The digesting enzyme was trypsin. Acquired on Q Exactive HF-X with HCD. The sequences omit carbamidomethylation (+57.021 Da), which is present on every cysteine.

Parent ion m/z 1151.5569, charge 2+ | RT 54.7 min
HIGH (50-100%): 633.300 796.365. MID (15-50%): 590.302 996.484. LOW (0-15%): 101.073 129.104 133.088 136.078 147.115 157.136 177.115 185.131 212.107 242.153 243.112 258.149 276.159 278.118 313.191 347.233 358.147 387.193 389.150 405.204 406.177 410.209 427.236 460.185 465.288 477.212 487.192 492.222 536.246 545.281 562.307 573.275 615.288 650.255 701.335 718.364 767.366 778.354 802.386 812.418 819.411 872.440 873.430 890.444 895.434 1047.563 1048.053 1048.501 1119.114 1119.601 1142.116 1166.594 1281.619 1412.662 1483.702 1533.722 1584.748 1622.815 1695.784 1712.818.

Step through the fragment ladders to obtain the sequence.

The precursor at m/z 1151.5569, charge 2+, has a neutral mass of 2301.099 Da.

y series | from C-terminus | start H2O + H+ (19.018):
y1 147.115: +128.097 = K
y2 276.159: +129.044 = E
y3 405.204: +129.045 = E
y4 536.246: +131.042 = M
y5 633.300: +97.054 = P
y6 796.365: +163.065 = Y
y7 895.434: +99.069 = V
y8 996.484: +101.050 = T
y10 1166.594: +170.110 = a gap, perhaps A + V, or G + L/I
y11 1281.619: +115.025 = D
y12 1412.662: +131.043 = M
y13 1483.702: +71.040 = A
y14 1584.748: +101.046 = T
y15 1712.818: +128.070 = Q
From the end of the y ladder to the whole peptide (MH+): 589.29 = an unresolved gap

Starting from a proton (1.007), the b series reads from the N-terminus:
b2 185.131: +184.124 = a gap, perhaps A + L/I
b3 313.191: +128.060 = Q
b4 427.236: +114.045 = N
b5 590.302: +163.066 = Y
b6 718.364: +128.062 = Q
b7 819.411: +101.047 = T
b8 890.444: +71.033 = A

These singly charged ions give only part of the sequence: [184.124]QNYQTAMD[170.110]TVYPMEEK.

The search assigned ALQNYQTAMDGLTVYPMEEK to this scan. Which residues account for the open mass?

- AL: calculated 184.121, observed 184.124
- GL: calculated 170.106, observed 170.110
Whole peptide: calculated 2301.066 Da, measured 2301.099.

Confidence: confident, 99%
Assigned peaks: 633.300 [y5], 796.365 [y6], 590.302 [b5], 996.484 [y8], 1166.594 [y10], 1412.662 [y12], 1483.702 [y13], 1584.748 [y14], 1281.619 [y11], 101.073 [Q immonium], 243.112 [internal-QN], 427.236 [b4], 895.434 [y7], 313.191 [b3], 487.192 [internal-PMEE], 406.177 [internal-QNY], 573.275 [b5-NH3], 405.204 [y3], 701.335 [b6-NH3], 157.136 [a2], 387.193 [y3-H2O], 185.131 [b2], 276.159 [y2], 562.307 [a5], 778.354 [y6-H2O], 147.115 [y1], 358.147 [internal-PME], 615.288 [y5-H2O], 1695.784 [y15-NH3], 1712.818 [y15], 802.386 [b7-NH3], 536.246 [y4], 136.078 [Y immonium], 890.444 [b8], 873.430 [b8-NH3], 278.118 [internal-NY], 258.149 [y2-H2O], 718.364 [b6], 819.411 [b7], 410.209 [b4-NH3], 242.153 [internal-LQ], 129.104 [y1-H2O], 872.440 [b8-H2O]